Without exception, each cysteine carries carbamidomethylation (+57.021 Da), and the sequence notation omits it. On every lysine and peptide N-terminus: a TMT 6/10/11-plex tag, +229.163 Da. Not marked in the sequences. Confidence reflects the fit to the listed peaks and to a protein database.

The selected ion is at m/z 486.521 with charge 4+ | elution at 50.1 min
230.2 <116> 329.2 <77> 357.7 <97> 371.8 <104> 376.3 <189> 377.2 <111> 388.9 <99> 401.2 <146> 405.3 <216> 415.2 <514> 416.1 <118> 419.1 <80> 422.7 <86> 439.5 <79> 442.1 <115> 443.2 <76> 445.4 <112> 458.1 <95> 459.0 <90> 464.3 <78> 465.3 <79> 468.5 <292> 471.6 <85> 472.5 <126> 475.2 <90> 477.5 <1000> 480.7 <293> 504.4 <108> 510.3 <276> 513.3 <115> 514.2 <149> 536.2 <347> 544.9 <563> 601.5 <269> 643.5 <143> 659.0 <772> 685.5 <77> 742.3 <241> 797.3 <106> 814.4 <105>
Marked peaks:
659.0  y11++
544.9  y9++
415.2  b2
480.7  y8++
601.5  y10++
742.3  b5
416.1  b2 iso1
445.4  y7++
388.9  y6++
Peptide call: ANPDDLQALHTLHLR
ID confidence: 99%
Formula: C82[13C]4H140N25[15N]O25; Share of listed intensity explained: 38%; Bond coverage: 7 of 14; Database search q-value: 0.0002

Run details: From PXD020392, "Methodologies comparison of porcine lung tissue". Source species: Sus scrofa domesticus. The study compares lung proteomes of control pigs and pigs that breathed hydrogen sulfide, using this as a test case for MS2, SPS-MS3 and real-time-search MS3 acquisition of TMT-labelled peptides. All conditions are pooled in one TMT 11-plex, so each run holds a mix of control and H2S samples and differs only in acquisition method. Sample details: material: lung tissue; tmt mix: control and hydrogen sulfide inhalation lung samples; fraction: fraction 4. The digestion used trypsin. For these measurements the instrument was Orbitrap Fusion Lumos and fragmentation was done by CID. Fragment m/z values are accurate only to about 0.5.